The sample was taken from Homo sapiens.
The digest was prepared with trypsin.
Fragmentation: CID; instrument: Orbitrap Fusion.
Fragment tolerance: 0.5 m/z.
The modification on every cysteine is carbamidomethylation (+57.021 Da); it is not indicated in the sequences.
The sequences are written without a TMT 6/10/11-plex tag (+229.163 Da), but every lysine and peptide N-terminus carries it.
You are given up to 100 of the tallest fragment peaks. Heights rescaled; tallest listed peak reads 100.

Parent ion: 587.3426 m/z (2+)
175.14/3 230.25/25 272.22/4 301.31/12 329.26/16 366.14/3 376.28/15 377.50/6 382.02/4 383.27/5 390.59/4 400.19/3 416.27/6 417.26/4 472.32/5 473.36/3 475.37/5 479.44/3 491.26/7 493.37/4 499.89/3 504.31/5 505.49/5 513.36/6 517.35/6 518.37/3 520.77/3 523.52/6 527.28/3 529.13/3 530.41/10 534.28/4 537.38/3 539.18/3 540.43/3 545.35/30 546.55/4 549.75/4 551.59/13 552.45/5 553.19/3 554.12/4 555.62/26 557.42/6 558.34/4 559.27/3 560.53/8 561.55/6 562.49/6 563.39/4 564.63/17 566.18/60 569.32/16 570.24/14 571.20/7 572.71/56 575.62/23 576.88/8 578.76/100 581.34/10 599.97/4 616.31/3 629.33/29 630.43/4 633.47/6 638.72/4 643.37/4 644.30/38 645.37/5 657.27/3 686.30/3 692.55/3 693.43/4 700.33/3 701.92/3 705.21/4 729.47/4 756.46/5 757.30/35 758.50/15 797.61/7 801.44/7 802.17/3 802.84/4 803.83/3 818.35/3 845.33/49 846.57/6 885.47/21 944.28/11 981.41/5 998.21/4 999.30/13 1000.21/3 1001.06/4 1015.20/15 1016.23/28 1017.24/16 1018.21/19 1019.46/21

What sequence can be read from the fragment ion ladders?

For precursor m/z 587.3426 and charge 2+: neutral mass 1172.671 Da.

In the y series, reading runs from the C-terminus and begins at water plus a proton (19.018):
y1 175.14: +156.12 = R
y? 530.41: +355.27 = residues not identified by this step
y? 629.33: +98.92 = V
y? 845.33: +216.00 = maybe D + T, or E + S; order not shown
Subtract the last y ion from the whole peptide (MH+): 328.35 = V with the terminal +229.16

b series, reading in from the N-terminus, initial value a proton (1.007):
b1 329.26: +328.25 = V with the terminal +229.16
b2 416.27: +87.01 = S
b3 545.35: +129.08 = E
b4 644.30: +98.95 = V
b5 757.30: +113.00 = L/I
b6 885.47: +128.17 = Q
b7 999.30: +113.83 = N
How far from the last b ion to MH+ minus water? 156.37 = R

This spectrum was matched to VSEVLQNR, which has a computed mass of 1172.672 Da. Note that the steps do not separate L from I.

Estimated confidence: 0.99
What each peak is:
y1: 175.14
y4: 530.41
y5: 629.33
y7: 845.33
b1: 329.26
b2: 416.27
b3: 545.35
b4: 644.30
b5: 757.30
b6: 885.47
b7: 999.30
y3-NH3: 400.19
b3-H2O: 527.28
a1: 301.31
a3: 517.35
parent-H2O++: 578.76
y5 isotope: 630.43
b4 isotope: 645.37
b7 isotope: 1000.21